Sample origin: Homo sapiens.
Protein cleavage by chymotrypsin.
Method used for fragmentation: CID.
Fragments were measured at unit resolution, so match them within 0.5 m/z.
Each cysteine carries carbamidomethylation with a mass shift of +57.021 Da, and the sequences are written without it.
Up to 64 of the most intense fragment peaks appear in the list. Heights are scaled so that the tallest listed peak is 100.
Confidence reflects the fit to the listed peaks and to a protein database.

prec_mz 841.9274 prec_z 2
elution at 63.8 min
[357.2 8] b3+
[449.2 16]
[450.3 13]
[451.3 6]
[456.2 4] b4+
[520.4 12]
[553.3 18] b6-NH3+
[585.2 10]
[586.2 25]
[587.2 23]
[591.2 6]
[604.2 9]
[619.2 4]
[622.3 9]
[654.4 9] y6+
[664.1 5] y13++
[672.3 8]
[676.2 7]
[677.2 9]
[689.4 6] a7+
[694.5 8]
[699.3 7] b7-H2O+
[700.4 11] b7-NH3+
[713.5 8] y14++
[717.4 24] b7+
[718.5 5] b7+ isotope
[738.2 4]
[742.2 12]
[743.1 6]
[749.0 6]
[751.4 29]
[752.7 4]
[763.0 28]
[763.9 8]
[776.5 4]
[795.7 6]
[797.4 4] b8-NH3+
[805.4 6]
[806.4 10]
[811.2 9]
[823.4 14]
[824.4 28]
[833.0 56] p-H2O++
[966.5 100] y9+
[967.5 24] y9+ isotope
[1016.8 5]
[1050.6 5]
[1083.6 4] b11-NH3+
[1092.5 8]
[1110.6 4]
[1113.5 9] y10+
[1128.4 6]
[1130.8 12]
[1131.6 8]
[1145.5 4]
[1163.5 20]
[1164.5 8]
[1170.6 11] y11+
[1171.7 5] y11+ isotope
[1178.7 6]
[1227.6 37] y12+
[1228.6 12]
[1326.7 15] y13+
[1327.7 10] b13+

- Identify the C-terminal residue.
  Histidine, symbol H.

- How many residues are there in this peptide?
  The peptide has 16 residues.

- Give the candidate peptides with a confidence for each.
  QEVVGGFPSQAQVTVH
ID confidence: confident

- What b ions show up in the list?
  b3, b4, b7 and b13.

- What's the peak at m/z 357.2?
  m/z 357.2 is due to b3+, that is, the first 3 residues (QEV), charge 1+.

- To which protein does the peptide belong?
  Cholesteryl ester transfer protein (CETP, P11597), residues 326 to 341.

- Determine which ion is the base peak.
  The ion observed at m/z 966.5 is y9+. It represents the last 9 residues (PSQAQVTVH), charge 1+.